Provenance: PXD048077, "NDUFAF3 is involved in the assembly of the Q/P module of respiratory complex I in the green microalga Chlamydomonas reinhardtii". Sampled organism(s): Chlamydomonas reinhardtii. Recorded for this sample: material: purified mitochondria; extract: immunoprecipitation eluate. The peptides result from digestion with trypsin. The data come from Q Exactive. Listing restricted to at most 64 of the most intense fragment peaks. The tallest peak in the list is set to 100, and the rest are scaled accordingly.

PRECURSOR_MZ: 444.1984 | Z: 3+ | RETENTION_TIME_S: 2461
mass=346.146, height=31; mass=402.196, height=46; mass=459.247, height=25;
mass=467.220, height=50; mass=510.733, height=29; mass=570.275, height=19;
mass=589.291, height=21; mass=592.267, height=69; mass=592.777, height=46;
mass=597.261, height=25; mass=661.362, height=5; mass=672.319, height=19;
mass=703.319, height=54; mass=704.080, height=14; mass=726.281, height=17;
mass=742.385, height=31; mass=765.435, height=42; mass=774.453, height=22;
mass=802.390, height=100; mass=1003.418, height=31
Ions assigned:
ion	m/z
y3 +FHR	459.25
y5 +DE	703.32
y6 +V	802.39
y7^2 +M	467.22
y8^2 +S	510.73
y9^2 +Y	592.27
y4-18	570.28
y8-17	1003.42
internal MVD	346.15
Best candidate: FYSMVDEFHR
Confidence: very high
Competing matches: none
Calculated mass: 1329.5812 Da
Cleavages seen: 6 of 9
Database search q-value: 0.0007
Protein's organism: Chlamydomonas reinhardtii
Measured neutral mass: 1329.573 Da
Order taken from the database: D6-E7, F8-R10